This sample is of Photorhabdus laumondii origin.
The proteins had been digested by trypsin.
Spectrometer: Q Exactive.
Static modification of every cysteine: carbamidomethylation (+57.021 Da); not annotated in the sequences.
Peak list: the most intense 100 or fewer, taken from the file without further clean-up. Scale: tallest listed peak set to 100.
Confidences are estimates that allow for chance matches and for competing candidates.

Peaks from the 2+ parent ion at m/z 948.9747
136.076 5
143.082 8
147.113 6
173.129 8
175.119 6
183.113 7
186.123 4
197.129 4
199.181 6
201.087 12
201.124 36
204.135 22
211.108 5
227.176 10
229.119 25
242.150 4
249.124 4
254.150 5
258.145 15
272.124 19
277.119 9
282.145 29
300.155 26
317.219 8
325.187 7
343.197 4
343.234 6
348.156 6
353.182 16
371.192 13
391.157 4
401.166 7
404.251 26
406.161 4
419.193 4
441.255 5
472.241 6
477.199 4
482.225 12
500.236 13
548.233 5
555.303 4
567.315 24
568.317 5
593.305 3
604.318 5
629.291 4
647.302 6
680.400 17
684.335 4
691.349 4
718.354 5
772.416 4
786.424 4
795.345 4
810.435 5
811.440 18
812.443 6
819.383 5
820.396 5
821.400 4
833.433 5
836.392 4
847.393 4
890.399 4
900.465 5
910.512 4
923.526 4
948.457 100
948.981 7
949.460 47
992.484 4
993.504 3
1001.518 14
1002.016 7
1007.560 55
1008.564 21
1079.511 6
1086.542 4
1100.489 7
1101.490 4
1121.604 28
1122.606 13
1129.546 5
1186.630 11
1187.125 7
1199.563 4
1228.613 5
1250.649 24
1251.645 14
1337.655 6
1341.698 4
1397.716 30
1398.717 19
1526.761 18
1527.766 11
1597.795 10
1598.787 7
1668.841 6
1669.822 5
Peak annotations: imm. Y at 136.076; AA internal at 143.082; y1 at 147.113; y2-H2O at 186.123; PV internal at 197.129; AE internal at 201.087; a2 at 201.124; y2 at 204.135; b2-H2O at 211.108; b2 at 229.119; VAA internal at 242.150; EF-CO internal at 249.124; SIG internal at 258.145; AAE internal at 272.124; EF internal at 277.119; b3-H2O at 282.145; b3 at 300.155; y3 at 317.219; a4 at 343.197; AEF internal at 348.156; b4-H2O at 353.182; b4 at 371.192; FEN internal at 391.157; y4 at 404.251; EFE internal at 406.161; AAEF internal at 419.193; PVML internal at 441.255; a5 at 472.241; AEFE internal at 477.199; b5-H2O at 482.225; b5 at 500.236; y5 at 567.315; y5 isotope at 568.317; PVMLY internal at 604.318; b6-H2O at 629.291; b6 at 647.302; y6 at 680.400; PVMLYS internal at 691.349; y7 at 811.440; y7 isotope at 812.443; y8 at 910.512; precursor++ at 948.981; y9 at 1007.560; y9 isotope at 1008.564; y10 at 1121.604; y10 isotope at 1122.606; y11 at 1250.649; y11 isotope at 1251.645; y12 at 1397.716; y12 isotope at 1398.717; y13 at 1526.761; y13 isotope at 1527.766; y14 at 1597.795; y14 isotope at 1598.787; y15 at 1668.841; y15 isotope at 1669.822
Peptide call: EVAAEFENPVMLYSIGK, probability 0.99
Mods: none; Precursor mass error: +0.5 ppm; Matched intensity: 66%; Bonds covered: 15 of 16; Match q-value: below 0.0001; Protein: Sulfate adenylyltransferase subunit 2 (cysD, Q7N8L1); Residues: 22-38; Species: Photorhabdus laumondii; Observed mass: 1895.935 Da; Order not shown by the fragments: E1-V2